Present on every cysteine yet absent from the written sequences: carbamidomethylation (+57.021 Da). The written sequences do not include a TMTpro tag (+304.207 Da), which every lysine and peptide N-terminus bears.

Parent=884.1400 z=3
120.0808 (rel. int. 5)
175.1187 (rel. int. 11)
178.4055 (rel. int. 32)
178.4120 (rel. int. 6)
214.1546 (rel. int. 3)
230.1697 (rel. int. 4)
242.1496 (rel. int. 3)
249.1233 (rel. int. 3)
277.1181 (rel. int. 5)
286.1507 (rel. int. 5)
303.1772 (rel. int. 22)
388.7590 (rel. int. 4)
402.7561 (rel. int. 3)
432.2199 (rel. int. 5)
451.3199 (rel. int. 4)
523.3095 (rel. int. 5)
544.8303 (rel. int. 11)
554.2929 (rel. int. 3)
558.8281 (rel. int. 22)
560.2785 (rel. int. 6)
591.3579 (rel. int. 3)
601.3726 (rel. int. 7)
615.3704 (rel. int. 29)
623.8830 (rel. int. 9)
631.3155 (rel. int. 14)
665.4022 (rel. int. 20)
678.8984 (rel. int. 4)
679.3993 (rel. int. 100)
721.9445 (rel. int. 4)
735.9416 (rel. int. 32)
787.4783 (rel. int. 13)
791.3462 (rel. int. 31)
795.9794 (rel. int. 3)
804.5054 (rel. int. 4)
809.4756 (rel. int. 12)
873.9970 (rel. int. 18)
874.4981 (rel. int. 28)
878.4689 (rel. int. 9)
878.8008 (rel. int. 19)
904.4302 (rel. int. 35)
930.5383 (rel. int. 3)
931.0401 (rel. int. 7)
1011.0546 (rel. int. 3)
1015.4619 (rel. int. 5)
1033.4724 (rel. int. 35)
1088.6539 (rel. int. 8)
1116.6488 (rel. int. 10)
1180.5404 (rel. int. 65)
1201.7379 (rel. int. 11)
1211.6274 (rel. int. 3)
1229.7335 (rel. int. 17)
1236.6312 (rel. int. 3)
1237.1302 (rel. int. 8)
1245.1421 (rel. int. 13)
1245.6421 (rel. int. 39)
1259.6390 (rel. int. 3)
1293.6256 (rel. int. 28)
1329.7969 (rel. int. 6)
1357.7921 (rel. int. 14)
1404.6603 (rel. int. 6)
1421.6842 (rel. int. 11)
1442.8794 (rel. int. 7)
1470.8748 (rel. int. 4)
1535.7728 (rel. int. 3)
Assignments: 175.1187: y1 +R; 303.1772: y2 +Q; 432.2199: y3 +E; 560.2785: y4 +Q; 631.3155: y5 +A; 791.3462: y6 +C; 904.4302: y7 +L; 1033.4724: y8 +E; 1180.5404: y9 +F; 1293.6256: y10 +I; 1421.6842: y11 +Q; 804.5054: b4; 402.7561: b4^2; 523.3095: b7^2 +PGS; 1116.6488: b8 +A; 558.8281: b8^2; 1229.7335: b9 +L; 615.3704: b9^2; 1357.7921: b10 +Q; 679.3993: b10^2; 1470.8748: b11 +I; 735.9416: b11^2; 809.4756: b12^2 +F; 873.9970: b13^2 +E; 930.5383: b14^2 +L; 286.1507: y2-NH3; 1015.4619: y8-H2O; 1404.6603: y11-NH3; 591.3579: b2-NH3; 787.4783: b4-NH3; 1088.6539: a8; 1201.7379: a9; 1329.7969: a10; 1442.8794: a11; 878.4689: prec-NH3^3; 214.1546: int LQ-CO; 242.1496: int LQ; 249.1233: int FE-CO; 277.1181: int FE; 554.2929: int PGSALQ; 120.0808: F immonium; 874.4981: b13^2 13C; 878.8008: prec-NH3^3 13C; 931.0401: b14^2 13C
Likeliest peptide: FRPVPGSALQIFELCAQEQR - 99%
PTMs: only the fixed ones | Theoretical neutral mass: 2649.4022 Da | Matched intensity: 79% | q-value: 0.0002 | Organism: Homo sapiens | Measured neutral mass: 2649.398 Da

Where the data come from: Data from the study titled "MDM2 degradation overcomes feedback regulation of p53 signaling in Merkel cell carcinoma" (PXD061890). Sample: Homo sapiens. Proteins were subjected to digestion with trypsin. Fragmentation was carried out by HCD, with Orbitrap Fusion Lumos as the instrument.